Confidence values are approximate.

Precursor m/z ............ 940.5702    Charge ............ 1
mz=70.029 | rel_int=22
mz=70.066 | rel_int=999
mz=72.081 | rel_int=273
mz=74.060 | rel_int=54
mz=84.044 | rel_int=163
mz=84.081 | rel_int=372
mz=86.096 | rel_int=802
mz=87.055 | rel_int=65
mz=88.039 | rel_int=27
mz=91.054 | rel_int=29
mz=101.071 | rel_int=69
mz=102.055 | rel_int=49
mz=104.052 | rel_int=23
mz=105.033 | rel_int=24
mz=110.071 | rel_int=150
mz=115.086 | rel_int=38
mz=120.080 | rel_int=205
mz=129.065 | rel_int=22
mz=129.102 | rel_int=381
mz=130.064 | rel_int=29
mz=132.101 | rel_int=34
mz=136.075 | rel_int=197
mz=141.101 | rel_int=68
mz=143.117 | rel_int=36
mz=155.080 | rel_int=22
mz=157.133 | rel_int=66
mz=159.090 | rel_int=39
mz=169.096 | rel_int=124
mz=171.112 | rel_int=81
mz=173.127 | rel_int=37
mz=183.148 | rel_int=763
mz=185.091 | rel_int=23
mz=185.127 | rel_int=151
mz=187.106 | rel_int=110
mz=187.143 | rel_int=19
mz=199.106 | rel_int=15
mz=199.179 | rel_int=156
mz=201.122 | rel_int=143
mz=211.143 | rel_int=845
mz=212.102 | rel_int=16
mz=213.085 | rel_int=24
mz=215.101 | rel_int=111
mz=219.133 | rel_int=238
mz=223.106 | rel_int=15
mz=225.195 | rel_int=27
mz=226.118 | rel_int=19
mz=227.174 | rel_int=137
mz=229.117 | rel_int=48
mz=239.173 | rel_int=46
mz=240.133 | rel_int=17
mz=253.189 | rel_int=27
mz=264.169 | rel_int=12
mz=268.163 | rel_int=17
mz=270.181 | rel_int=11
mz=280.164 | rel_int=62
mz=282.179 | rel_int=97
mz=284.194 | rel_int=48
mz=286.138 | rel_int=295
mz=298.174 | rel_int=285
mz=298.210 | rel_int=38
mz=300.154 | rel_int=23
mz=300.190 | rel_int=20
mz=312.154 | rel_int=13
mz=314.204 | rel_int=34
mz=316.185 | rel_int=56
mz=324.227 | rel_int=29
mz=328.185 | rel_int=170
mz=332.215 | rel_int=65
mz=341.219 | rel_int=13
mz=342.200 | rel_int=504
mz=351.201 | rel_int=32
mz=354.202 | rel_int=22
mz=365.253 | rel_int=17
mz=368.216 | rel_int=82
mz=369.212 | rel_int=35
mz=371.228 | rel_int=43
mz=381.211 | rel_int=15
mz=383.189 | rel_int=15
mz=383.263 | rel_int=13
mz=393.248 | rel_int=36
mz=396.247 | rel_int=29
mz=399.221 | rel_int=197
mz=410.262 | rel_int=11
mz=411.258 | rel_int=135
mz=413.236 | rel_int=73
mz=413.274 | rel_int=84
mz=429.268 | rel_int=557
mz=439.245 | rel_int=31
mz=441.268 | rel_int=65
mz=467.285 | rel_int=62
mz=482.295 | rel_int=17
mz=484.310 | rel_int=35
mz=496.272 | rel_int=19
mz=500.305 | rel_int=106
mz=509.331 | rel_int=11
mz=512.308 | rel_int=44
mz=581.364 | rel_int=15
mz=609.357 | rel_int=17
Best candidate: LLDVAPLSL
Confidence: 0.85
Could also be: LDLVAPILS - 0.10
Mods: none; Molecular formula: C44H77N9O13; Monoisotopic mass: 939.5641 Da; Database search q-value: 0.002; Residues whose order the peaks leave open: none
Explained peaks for the leading candidate: immonium P at 70.066, immonium V at 72.081, immonium L/I at 86.096, immonium D at 88.039, y1 at 132.101, a2 at 199.179, y2-H2O at 201.122, y2 at 219.133, b2 at 227.174, int VAP at 268.163, int PLS-H2O at 280.164, int APL at 282.179, int DVA at 286.138, int PLS at 298.174, a3 at 314.204, int LDV at 328.185, y3 at 332.215, b3 at 342.200, int APLS at 369.212, int DVAP at 383.189, int LDVA at 399.221, y4-H2O at 411.258, a4 at 413.274, y4 at 429.268, b4 at 441.268, y5-H2O at 482.295, a5 at 484.310, y5 at 500.305, b5 at 512.308, y6-H2O at 581.364, b6 at 609.357

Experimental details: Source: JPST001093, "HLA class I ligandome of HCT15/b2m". The sample was prepared from Homo sapiens. Enzyme: none (no digestion step). Tandem mass spectra were obtained on Q Exactive.